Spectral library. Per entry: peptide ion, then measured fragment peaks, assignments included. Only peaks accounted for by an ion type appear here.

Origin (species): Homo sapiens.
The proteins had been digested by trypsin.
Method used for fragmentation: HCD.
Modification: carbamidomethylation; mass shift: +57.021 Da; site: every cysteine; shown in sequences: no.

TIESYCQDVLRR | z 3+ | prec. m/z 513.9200
{101.071, 14} Q immonium
{102.055, 3} E immonium
{112.087, 4} R-NH3 immonium
{133.043, 7} C(cam) immonium
{136.075, 18} Y immonium
{175.119, 22} y1
{187.144, 100} a2
{215.139, 14} b2
{272.189, 6} y4 2+
{404.122, 3} internal CQD
{427.277, 3} y3-NH3
{473.747, 5} y7 2+
{526.345, 4} y4-NH3
{543.371, 8} y4
{555.279, 6} y8 2+
{598.794, 32} y9 2+
{641.371, 6} y5-NH3
{654.309, 24} y10-H2O 2+
{663.315, 76} y10 2+
{719.856, 6} y11 2+
{769.430, 7} y6-NH3
{929.461, 7} y7-NH3
Reliability: fairly confident